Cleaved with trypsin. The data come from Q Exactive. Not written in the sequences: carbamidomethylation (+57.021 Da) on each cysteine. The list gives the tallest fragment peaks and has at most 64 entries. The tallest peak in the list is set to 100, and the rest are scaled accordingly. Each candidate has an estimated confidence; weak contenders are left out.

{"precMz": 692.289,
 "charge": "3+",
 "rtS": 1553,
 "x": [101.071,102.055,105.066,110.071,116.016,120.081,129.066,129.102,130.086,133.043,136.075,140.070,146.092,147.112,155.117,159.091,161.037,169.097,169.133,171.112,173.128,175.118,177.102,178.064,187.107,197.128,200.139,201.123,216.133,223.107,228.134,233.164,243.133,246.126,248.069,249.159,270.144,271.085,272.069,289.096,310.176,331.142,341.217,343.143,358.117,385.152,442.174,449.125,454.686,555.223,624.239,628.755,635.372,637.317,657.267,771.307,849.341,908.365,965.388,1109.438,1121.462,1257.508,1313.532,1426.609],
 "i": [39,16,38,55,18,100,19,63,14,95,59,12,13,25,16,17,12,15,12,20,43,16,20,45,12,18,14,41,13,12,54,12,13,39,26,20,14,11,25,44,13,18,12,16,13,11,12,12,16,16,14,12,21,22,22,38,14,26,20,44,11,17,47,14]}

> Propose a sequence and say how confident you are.
LSCQCLGFGSGHFRCDSS [confident, 99%]

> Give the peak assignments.
imm(F) at 120.08 | imm(C(cam)) at 133.04 | imm(H) at 110.07 | y12 at 1313.53 | y10 at 1109.44 | a2 at 173.13 | b2 at 201.12 | imm(Q) at 101.07 | y6 at 771.31 | y7 at 908.37 | y12++ at 657.27 | y8 at 965.39 | internal CLG at 331.14 | y7++ at 454.69 | b3-H2O at 343.14 | y10++ at 555.22 | y13 at 1426.61 | y15-NH3++ at 849.34 | y5 at 624.24 | y11++ at 628.76 | internal CQC at 449.13

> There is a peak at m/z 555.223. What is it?
The identity of the m/z 555.223 peak is y10++: the last 10 residues (GSGHFRCDSS), charge 2+.

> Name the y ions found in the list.
y5, y6, y7, y8, y10, y11, y12 and y13.

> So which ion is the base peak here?
Assignment for m/z 120.081: imm(F), i.e. the immonium ion of phenylalanine.

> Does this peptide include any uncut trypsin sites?
Number missed: 1, directly after R14.